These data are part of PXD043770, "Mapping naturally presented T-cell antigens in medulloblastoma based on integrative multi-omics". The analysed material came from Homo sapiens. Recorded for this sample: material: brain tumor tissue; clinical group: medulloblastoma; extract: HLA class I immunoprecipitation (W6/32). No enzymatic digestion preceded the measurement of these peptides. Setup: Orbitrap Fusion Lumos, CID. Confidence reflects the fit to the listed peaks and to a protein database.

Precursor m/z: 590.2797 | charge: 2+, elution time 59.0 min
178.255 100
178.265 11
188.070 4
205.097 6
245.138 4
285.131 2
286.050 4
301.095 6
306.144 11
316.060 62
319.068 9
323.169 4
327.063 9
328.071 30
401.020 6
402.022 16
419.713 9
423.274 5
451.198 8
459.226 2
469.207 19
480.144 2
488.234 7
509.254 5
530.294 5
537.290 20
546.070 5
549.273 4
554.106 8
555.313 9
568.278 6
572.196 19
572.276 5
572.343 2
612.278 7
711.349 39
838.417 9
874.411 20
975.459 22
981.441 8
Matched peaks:
- y1 +W, 205.097
- y2 +T, 306.144
- y3 +Y, 469.207
- y4 +V, 568.278
- b5, 612.278
- b6 +V, 711.349
- b7 +Y, 874.411
- b8 +T, 975.459
- b8^2, 488.234
- y3-H2O, 451.198
Best match: HLM(ox)DVVYTW
Certainty: confident, 98%
Other candidates: none found
Mods: oxidation on M3; Formula: C55H78N12O15S; Calculated mass: 1178.5430 Da; Precursor mass error: +1.5 ppm; Bond coverage: 4 of 8; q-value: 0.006; Organism: Homo sapiens; Measured neutral mass: 1178.545 Da; Residues the ladder does not order: H1-V5